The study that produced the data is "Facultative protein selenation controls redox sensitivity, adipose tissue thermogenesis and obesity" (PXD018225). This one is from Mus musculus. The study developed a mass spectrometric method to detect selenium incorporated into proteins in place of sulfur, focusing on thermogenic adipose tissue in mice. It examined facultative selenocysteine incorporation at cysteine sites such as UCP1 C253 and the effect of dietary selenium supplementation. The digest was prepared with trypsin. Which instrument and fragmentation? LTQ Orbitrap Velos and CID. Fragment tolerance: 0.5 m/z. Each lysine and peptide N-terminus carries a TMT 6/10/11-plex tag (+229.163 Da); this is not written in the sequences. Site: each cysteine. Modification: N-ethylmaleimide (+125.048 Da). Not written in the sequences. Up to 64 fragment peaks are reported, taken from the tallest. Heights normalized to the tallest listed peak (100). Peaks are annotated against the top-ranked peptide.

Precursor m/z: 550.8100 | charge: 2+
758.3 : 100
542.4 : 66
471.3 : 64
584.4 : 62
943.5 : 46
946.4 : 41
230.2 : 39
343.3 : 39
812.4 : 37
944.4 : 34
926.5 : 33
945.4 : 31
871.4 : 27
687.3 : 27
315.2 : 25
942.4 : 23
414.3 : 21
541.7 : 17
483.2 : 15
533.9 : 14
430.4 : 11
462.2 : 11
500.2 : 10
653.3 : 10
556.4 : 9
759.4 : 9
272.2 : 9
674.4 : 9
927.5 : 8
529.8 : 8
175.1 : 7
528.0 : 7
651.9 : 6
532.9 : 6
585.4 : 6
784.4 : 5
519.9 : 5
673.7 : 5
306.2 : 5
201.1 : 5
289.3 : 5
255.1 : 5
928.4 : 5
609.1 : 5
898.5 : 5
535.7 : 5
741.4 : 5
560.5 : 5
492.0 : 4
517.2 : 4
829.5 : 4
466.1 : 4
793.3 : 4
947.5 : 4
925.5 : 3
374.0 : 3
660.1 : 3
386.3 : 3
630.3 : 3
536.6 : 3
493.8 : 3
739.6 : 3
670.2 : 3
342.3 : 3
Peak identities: 175.1 -> y1, 289.3 -> y2, 517.2 -> y3, 630.3 -> y4, 687.3 -> y5, 758.3 -> y6, 343.3 -> b1, 414.3 -> b2, 471.3 -> b3, 584.4 -> b4, 812.4 -> b5, 926.5 -> b6, 272.2 -> y2-NH3, 500.2 -> y3-NH3, 670.2 -> y5-NH3, 741.4 -> y6-NH3, 315.2 -> a1, 386.3 -> a2, 556.4 -> a4, 784.4 -> a5, 898.5 -> a6, 541.7 -> prec-H2O²⁺, 585.4 -> b4 isotope, 759.4 -> y6 isotope, 927.5 -> b6 isotope
Top candidate: IAGLCNR
Probability correct: 99%
Modified residues: only the fixed ones
Monoisotopic mass: 1099.6011 Da
Precursor error: +3.9 ppm
Share of listed intensity explained: 51%
Bond coverage: 6 of 6
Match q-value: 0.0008
Neutral mass: 1099.605 Da
Residues whose order the peaks leave open: none